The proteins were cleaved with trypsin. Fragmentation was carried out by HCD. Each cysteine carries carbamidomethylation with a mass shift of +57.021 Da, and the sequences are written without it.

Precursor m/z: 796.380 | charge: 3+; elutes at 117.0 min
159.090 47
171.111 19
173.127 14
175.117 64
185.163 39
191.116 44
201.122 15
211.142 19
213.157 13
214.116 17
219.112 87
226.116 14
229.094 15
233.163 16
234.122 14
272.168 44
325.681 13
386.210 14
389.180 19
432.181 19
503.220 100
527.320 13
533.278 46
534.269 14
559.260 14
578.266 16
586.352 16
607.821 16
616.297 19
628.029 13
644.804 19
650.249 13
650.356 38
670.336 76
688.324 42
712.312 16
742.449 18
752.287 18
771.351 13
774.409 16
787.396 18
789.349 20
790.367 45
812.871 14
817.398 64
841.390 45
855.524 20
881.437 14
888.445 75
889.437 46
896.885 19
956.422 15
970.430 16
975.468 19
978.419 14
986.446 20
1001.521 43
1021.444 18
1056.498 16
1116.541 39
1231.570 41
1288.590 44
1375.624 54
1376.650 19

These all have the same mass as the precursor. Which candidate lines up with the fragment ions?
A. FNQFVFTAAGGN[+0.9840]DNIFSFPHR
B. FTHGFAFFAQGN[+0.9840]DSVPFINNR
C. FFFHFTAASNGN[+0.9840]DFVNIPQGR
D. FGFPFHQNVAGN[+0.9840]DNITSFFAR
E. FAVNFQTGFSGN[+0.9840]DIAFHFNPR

E
The number of matched b and y ions is 1 for A, 2 for B, 2 for C, 1 for D and 17 for E.

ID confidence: 0.99
Fragment ions:
ion	m/z
b2	219.11
y5	670.34
y7	888.45
y1	175.12
y6	817.40
y12	1375.62
y4	533.28
y14++	790.37
y11	1288.59
y2	272.17
a2	191.12
y8	1001.52
y12++	688.32
y10	1231.57
y9	1116.54
y11++	644.80
y10++	616.30
AV internal	171.11
VN internal	214.12
y3	386.21